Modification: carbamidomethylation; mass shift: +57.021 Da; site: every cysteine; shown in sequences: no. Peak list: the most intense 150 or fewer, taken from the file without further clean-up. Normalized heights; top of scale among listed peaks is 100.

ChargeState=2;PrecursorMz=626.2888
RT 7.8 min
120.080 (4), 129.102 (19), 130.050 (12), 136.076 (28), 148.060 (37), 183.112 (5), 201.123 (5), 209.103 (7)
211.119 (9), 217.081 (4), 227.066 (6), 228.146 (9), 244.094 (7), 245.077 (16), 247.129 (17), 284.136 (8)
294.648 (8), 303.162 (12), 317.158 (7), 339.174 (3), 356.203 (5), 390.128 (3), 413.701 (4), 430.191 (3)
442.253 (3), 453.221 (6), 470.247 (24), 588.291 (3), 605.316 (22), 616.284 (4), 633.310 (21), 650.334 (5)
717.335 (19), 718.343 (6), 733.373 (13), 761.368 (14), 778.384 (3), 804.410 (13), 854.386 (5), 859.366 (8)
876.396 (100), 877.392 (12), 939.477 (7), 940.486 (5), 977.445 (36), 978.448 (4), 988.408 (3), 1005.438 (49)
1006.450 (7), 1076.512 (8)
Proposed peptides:
1) ARQNYQDEVE - 90%
Calculated monoisotopic mass: 1250.5527 Da
Mass error: +8.2 ppm
Backbone bonds with an ion: 8 of 9
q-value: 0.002
From protein: Ferritin (FER, Q9ZP90)
Position in protein: 81-90
Order not shown by the fragments: A1-R2
Peak assignments: y1-H2O+ (130.050), Y immonium (136.076), y1+ (148.060), b2-NH3+ (211.119), int DE-CO (217.081), int DE-H2O (227.066), b2+ (228.146), int QD (244.094), int DE (245.077), y2+ (247.129), b5++ (317.158), b3-NH3+ (339.174), b3+ (356.203), b7-NH3++ (430.191), a4+ (442.253), b4-NH3+ (453.221), b4+ (470.247), a5+ (605.316), b5-NH3+ (616.284), b5+ (633.310), a6+ (733.373), b6+ (761.368), b7-NH3+ (859.366), b7+ (876.396), b7+ M+1 (877.392), a8+ (977.445), a8+ M+1 (978.448), b8-NH3+ (988.408), b8+ (1005.438), b8+ M+1 (1006.450)

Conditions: The sample was sourced from Medicago x varia. No digest: the peptides were measured without adding a protease.